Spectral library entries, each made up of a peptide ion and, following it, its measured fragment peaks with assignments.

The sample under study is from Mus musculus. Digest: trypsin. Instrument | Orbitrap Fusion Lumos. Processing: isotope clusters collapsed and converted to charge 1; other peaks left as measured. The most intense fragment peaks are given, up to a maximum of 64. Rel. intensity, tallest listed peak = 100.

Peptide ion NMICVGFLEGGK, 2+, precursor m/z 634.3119
116.053 2
120.081 3 imm. F
129.102 3 y1-H2O+
133.043 2
143.118 3
147.113 3 y1+
161.075 62
169.134 3
171.113 2
175.120 2
178.284 3
181.134 2
187.144 9
197.129 3
201.143 1
204.135 3 y2+
205.097 2
215.139 2
229.138 11
232.112 7
243.135 3
257.133 2
260.107 3 internal CVG
261.157 19 y3+
274.159 99
302.155 17
317.130 9
318.181 5 internal GFL
367.174 2
369.156 2
371.176 7
372.187 10 y4-H2O+
390.200 18 y4+
417.164 2
434.190 1 a4+
436.203 7
447.227 2 internal GFLE
462.187 9 b4+
464.199 8
486.271 2
492.283 3
503.285 19 y5+
533.262 2
545.302 4
549.287 2
577.282 5
650.351 7 y6+
651.253 3
658.391 3
706.324 3
707.374 52 y7+
767.403 1
787.433 7
806.442 28 y8+
886.502 3
939.597 2
948.460 4
949.455 6
950.444 3
966.473 100
983.555 8
1054.611 3
1079.556 16
1098.578 2
P(correct): 99%

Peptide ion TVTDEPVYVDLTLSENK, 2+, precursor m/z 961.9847
159.091 19
169.133 7 internal PV-CO
173.128 40 a2+
178.286 8
197.128 7 internal PV
201.123 22 b2+
217.082 17 internal TD
245.076 6 internal DE
258.160 7
261.156 6 y2+
278.113 5
286.155 5
302.171 4 b3+
330.142 4
346.125 14 internal TDE
360.192 7 internal PVY
399.183 6 b4-H2O+
417.197 8 b4+
429.164 9
477.232 17 y4+
500.237 5
516.223 15
528.230 8 b5-H2O+
534.247 5
574.290 11 internal PVYVD
590.316 11 y5+
615.290 5
661.306 5
676.250 5
687.371 5 internal PVYVDL
691.364 18 y6+
704.356 5
770.408 5
787.404 13
804.441 12 y7+
858.443 11
877.324 5
919.473 29 y8+
971.529 7
972.403 11
990.414 30
1018.540 21 y9+
1102.566 6
1103.502 41
1105.493 9
1173.599 14
1181.606 45 y10+
1201.581 21
1218.539 19
1244.635 8
1280.674 11 y11+
1287.566 6
1304.577 12
1377.727 100 y12+
1383.705 6
1415.613 24
1432.626 29
1488.743 6 y13-H2O+
1504.751 5
1505.764 14
1619.717 27
1621.788 9 y14+
1722.827 7 y15+
1723.845 10
P(correct): 99%

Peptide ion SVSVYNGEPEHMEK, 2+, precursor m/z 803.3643
136.075 16 imm. Y
147.113 9 y1+
159.113 68 a2+
175.118 11
178.053 34
187.108 44 b2+
201.123 8
204.134 21
210.025 12
229.118 7
235.144 6
240.134 10
243.135 6
256.129 53 b3-H2O+
258.145 10 y2-H2O+
274.140 33 b3+
276.155 6 y2+
278.114 9 internal YN
313.150 6
317.219 57
327.204 6
337.151 13
355.161 31
355.200 21 b4-H2O+
357.216 6
373.172 21
407.197 10 y3+
422.243 8
430.304 8
440.250 18
450.235 18
458.264 14
466.242 7
468.247 58
486.258 25
495.205 6 internal PEHM
517.330 6
544.255 26 y4+
571.346 10
574.356 23
581.332 12
599.338 12
608.751 6 y10-NH3++
617.268 10 y10++
624.247 12 internal PEHME
652.321 10
681.267 5
770.352 96 y6+
784.455 61
810.310 7
827.334 6
899.391 7 y7+
924.350 5
956.415 47 y8+
958.379 7
1053.443 10 y9-NH3+
1070.458 62 y9+
1087.422 8
1215.507 5 y10-H2O+
1216.497 15 y10-NH3+
1233.524 100 y10+
1332.596 9 y11+
1402.606 5 y12-NH3+
1419.621 35 y12+
P(correct): 99%

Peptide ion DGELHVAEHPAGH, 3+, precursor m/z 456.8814
120.081 13
129.102 31
136.076 24
145.061 8 a2+
147.113 13
156.077 54 y1+
160.043 19
173.056 15 b2+
173.129 7
175.119 19
178.053 21
191.098 26 y4++
197.129 11
209.140 16
212.041 7
213.098 46 y2+
215.140 10
226.119 7 internal PAG
229.094 9
230.114 16
237.133 12
240.135 8
241.093 9
244.130 8
244.166 9
246.080 64
251.151 15
267.108 10
284.136 22 y3+
294.120 11
297.156 15
298.115 10
302.099 20 b3+
325.126 34
338.146 7 internal AEH
343.137 22
354.178 16
363.179 12 y4-H2O+
371.201 10
381.189 100 y4+
402.247 9
409.211 11
410.217 13
411.200 11
428.225 38
437.215 23 internal GELH
438.210 76
439.102 12
500.236 8
524.246 10 a5+
552.240 18 b5+
557.292 7
574.286 17
574.802 9
643.350 7
651.308 17 b6+
660.347 9
700.376 10
718.325 38 y7+
722.344 9 b7+
817.388 21 y8+
851.385 15 b8+
954.455 33 y9+
1019.498 19
P(correct): 99%

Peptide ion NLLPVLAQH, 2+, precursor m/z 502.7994
110.071 5 imm. H
120.081 7
127.087 20
129.102 3
133.086 10
134.994 2
136.076 8
141.103 3
149.045 6
155.118 6
156.077 27 y1+
167.056 4
169.134 14 internal PV-CO
175.119 3
178.053 4
183.113 11
183.150 3 internal LP-CO
185.129 4 internal LA
193.098 3
197.129 16 internal PV
199.181 4
200.140 100 a2+
204.133 3
211.108 3 b2-NH3+
211.144 3 internal LP
228.134 53 b2+
233.096 3
248.115 4
249.099 7
266.125 12 y2-H2O+
267.109 18 y2-NH3+
274.156 6
281.052 5
282.182 17
284.136 9 y2+
299.062 18
310.213 21 internal LPV
313.188 7 internal LAQ
323.208 10 b3-H2O+
324.191 8 b3-NH3+
341.219 41 b3+
344.978 5
353.255 4
355.173 21 y3+
359.028 4
381.250 18 internal PVLA
393.250 3
398.276 8
415.037 7
421.244 4 b4-NH3+
468.257 23 y4+
481.316 4
509.309 22 internal PVLAQ
510.298 2
567.326 7 y5+
622.392 3
631.325 5
646.367 4
647.347 5 y6-NH3+
664.378 83 y6+
702.415 7
777.457 9 y7+
849.481 6
958.532 6
P(correct): 99%